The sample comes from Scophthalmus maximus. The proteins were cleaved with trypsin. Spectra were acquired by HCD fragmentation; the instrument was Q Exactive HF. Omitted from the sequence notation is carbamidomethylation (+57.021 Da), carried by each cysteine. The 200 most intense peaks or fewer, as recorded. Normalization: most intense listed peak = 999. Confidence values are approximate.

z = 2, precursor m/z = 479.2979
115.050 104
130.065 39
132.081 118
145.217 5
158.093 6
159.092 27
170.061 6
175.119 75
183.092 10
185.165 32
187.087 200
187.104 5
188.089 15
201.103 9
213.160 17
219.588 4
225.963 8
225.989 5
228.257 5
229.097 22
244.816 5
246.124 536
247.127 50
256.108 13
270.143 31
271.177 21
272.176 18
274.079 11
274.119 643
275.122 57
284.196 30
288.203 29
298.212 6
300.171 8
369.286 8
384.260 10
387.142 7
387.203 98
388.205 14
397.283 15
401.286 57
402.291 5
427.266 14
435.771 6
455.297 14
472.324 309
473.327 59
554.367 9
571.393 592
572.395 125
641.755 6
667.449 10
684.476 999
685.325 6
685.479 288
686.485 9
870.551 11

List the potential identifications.
1) SWLVALLR	confident, 99%

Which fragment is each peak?
684.476 y6 | 274.119 b2 | 571.393 y5 | 246.124 a2 | 472.324 y4 | 685.479 y6 isotope | 572.395 y5 isotope | 387.203 b3 | 175.119 y1 | 473.327 y4 isotope | 275.122 b2 isotope | 401.286 y3 | 247.127 a2 isotope | 185.165 int(LV-CO) | 284.196 int(LVA) | 288.203 y2 | 159.092 imm(W) | 271.177 y2-NH3 | 272.176 int(WL-CO) | 213.160 int(LV) | 397.283 int(LVAL) | 427.266 y7-NH3++ | 388.205 b3 isotope | 455.297 y4-NH3 | 256.108 b2-H2O | 870.551 y7 | 667.449 y6-NH3 | 384.260 y3-NH3 | 686.485 y6 2nd isotope | 554.367 y5-NH3 | 300.171 int(WL) | 298.212 int(ALL) | 158.093 y1-NH3 | 402.291 y3 isotope

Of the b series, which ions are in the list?
b2 and b3.

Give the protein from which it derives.
Glycine N-methyltransferase (gnmt, A0A8D3E431), residues 48 to 55 (other genes whose proteins hold it: 1).

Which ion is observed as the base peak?
At m/z 684.476 the ion is y6, which denotes the last 6 residues (LVALLR), charge 1+.